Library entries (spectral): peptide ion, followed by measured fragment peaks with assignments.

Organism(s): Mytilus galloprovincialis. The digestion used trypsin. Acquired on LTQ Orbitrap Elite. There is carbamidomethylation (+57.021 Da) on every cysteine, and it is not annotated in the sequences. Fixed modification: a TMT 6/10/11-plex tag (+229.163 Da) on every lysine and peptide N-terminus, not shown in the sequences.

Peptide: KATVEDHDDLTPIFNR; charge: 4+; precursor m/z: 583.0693
1. m/z = 102.055, i = 29, label = immonium E
2. m/z = 110.071, i = 673, label = immonium H
3. m/z = 120.081, i = 55, label = immonium F
4. m/z = 158.092, i = 48, label = y1-NH3
5. m/z = 171.112, i = 26, label = int. TP-CO
6. m/z = 175.119, i = 116, label = y1
7. m/z = 183.149, i = 135, label = int. PI-CO
8. m/z = 199.107, i = 33, label = int. TP
9. m/z = 201.124, i = 29, label = int. TV
10. m/z = 211.144, i = 44, label = int. PI
11. m/z = 225.099, i = 34, label = int. DH-CO
12. m/z = 230.170, i = 174, label = whole tag
13. m/z = 236.067, i = 29
14. m/z = 253.093, i = 71, label = int. DH
15. m/z = 253.241, i = 262
16. m/z = 255.261, i = 295
17. m/z = 257.255, i = 305
18. m/z = 259.262, i = 28
19. m/z = 259.275, i = 362
20. m/z = 261.268, i = 453
21. m/z = 262.118, i = 31, label = int. FN
22. m/z = 272.136, i = 64, label = y2-NH3
23. m/z = 289.162, i = 49, label = y2
24. m/z = 368.121, i = 53, label = int. DHD
25. m/z = 376.277, i = 42
26. m/z = 402.178, i = 40
27. m/z = 419.203, i = 84, label = y3-NH3
28. m/z = 436.230, i = 155, label = y3
29. m/z = 445.999, i = 26
30. m/z = 494.315, i = 34, label = b5^2+
31. m/z = 534.346, i = 39
32. m/z = 549.314, i = 158, label = y4
33. m/z = 612.316, i = 35
34. m/z = 629.342, i = 113, label = y5-NH3
35. m/z = 633.412, i = 30
36. m/z = 646.367, i = 1000, label = y5
37. m/z = 703.389, i = 87
38. m/z = 747.414, i = 232, label = y6
39. m/z = 802.384, i = 36
40. m/z = 831.496, i = 26
41. m/z = 834.982, i = 26
42. m/z = 860.504, i = 107, label = y7
43. m/z = 931.492, i = 25
44. m/z = 944.527, i = 45
45. m/z = 945.517, i = 45
46. m/z = 946.521, i = 125
47. m/z = 975.520, i = 123, label = y8
48. m/z = 992.708, i = 42
49. m/z = 1005.566, i = 131
50. m/z = 1007.567, i = 192
51. m/z = 1009.560, i = 58
52. m/z = 1062.635, i = 25
53. m/z = 1090.552, i = 98, label = y9
54. m/z = 1102.653, i = 194, label = b6
55. m/z = 1128.667, i = 33
56. m/z = 1148.189, i = 32
57. m/z = 1255.626, i = 37
58. m/z = 1261.756, i = 37
59. m/z = 1352.996, i = 28
60. m/z = 1606.568, i = 36
61. m/z = 1701.373, i = 34
62. m/z = 1756.889, i = 33
63. m/z = 1759.566, i = 35
64. m/z = 1774.470, i = 46
Reliability: secure, 99%